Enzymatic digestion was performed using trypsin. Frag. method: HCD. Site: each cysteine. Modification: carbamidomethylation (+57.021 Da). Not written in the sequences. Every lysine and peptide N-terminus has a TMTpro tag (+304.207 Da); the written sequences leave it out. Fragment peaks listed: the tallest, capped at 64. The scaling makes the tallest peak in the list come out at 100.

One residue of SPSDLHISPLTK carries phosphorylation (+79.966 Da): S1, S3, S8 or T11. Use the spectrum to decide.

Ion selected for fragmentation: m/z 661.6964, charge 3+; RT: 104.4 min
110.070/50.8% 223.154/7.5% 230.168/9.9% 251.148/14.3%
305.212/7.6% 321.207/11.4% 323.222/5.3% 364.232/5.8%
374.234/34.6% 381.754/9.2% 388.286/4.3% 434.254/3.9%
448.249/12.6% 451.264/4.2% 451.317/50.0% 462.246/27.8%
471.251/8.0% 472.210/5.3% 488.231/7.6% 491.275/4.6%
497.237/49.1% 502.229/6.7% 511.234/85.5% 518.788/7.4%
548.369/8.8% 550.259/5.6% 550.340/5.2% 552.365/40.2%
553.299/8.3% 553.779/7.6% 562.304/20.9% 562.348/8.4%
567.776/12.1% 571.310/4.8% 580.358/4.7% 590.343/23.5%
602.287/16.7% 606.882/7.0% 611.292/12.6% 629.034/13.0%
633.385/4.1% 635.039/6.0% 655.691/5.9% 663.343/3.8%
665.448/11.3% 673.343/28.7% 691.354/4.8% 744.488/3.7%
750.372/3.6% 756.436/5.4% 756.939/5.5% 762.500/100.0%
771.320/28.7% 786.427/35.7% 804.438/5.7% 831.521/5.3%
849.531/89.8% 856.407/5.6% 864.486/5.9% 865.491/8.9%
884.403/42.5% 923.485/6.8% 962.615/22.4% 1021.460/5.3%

The modification must be on S1, not on S3, to fit b1 at 472.210 and y11++ at 756.436. b6++ at 511.234, y5 at 849.531 and b5 at 884.403 can be matched with the modification on S1, but not with it on S8. Fits S1, not T11: b6++ at 511.234, y4 at 762.500 and y5 at 849.531. The site turns out to be S1: S[Phospho]PSDLHISPLTK.

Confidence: 99%
Fragment ions: 110.070: Imm-H, 223.154: internal-LH-CO, 251.148: internal-LH, 305.212: tag ion, 364.232: internal-LHI, 381.754: y4++, 451.264: internal-LHIS, 451.317: y1, 462.246: b6-H3PO4++, 472.210: b1, 502.229: b6-H2O++, 511.234: b6++, 518.788: b7-H3PO4++, 550.259: internal-PSDLH, 550.340: y7++, 552.365: y2, 562.304: b8-H3PO4++, 567.776: b7++, 602.287: b8-H2O++, 606.882: y8++, 611.292: b8++, 629.034: precursor-H3PO4+++, 655.691: precursor-H2O+++, 663.343: internal-PSDLHI, 665.448: y3, 673.343: b4-H3PO4, 744.488: y4-H2O, 756.436: y11++, 756.939: y11++ isotope, 762.500: y4, 771.320: b4, 786.427: b5-H3PO4, 831.521: y5-H2O, 849.531: y5, 856.407: a5, 884.403: b5, 923.485: b6-H3PO4, 962.615: y6, 1021.460: b6